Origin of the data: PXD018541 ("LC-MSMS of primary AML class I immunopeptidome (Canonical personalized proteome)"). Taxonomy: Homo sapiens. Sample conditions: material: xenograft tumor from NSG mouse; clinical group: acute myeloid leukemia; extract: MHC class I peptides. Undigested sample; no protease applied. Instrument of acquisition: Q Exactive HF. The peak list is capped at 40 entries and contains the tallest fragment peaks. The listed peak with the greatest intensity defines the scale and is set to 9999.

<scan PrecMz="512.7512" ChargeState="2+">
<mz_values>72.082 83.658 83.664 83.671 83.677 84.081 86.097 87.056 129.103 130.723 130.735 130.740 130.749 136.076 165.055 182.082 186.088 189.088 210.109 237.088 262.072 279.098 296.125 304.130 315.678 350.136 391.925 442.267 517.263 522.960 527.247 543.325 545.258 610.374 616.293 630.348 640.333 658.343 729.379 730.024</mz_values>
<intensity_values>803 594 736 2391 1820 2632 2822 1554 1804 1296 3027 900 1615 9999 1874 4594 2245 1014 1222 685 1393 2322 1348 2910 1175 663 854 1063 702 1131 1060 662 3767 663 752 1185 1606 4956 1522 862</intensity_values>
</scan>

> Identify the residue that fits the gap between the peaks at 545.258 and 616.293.
The spacing comes out at 71.035. That corresponds to alanine (A), residue mass 71.037.

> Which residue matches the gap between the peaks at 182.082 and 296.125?
The spacing comes out at 114.043. That corresponds to asparagine (N), residue mass 114.043.

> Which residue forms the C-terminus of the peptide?
Y, tyrosine.

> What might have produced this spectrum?
STEVQALNY
Confidence in the match: fairly confident, 95%

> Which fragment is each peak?
136.076: imm. Y
182.082: y1
545.258: b5
86.097: imm. L/I
279.098: y2-17
87.056: imm. N
729.379: b7
296.125: y2
527.247: b5-18
189.088: b2
72.082: imm. V
616.293: b6
517.263: a5

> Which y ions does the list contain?
y1 and y2.